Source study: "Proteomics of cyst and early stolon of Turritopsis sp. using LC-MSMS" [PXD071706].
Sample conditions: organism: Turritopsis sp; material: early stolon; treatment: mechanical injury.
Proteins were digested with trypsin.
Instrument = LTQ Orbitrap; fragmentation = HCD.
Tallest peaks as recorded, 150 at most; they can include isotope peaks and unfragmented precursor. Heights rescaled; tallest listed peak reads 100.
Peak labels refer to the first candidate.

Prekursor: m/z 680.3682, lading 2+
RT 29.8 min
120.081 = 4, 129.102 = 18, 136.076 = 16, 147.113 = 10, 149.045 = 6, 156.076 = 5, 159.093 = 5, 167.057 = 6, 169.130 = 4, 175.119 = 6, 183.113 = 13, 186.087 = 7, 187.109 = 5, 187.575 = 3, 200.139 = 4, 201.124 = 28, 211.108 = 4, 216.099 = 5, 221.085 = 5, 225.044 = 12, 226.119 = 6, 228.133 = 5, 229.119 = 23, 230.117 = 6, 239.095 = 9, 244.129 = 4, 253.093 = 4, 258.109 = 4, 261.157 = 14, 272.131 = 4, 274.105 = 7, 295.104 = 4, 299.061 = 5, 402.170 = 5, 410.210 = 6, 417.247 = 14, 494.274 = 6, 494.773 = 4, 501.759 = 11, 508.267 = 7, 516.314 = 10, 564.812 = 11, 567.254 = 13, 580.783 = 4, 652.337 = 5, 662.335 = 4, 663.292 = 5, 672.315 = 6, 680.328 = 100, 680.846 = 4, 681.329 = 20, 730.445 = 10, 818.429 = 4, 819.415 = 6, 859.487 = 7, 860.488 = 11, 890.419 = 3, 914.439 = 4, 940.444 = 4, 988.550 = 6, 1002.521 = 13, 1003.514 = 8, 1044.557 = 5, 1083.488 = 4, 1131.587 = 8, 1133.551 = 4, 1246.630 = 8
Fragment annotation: 129.102: y1-H2O | 147.113: y1 | 201.124: a2 | 211.108: b2-H2O | 229.119: b2 | 244.129: y2-NH3 | 261.157: y2 | 417.247: y4 | 494.274: y9++ | 494.773: y9++ M+1 | 516.314: y5 | 730.445: y7 | 859.487: y8 | 1044.557: y10 | 1131.587: y11 | 1246.630: y12
Interpretation: IDSGQETIVGVNK (confident, 99%)
Mods: none; Precursor error: +13.0 ppm; Explained intensity: 29%; Bonds covered: 10 of 12; Measured neutral mass: 1358.722 Da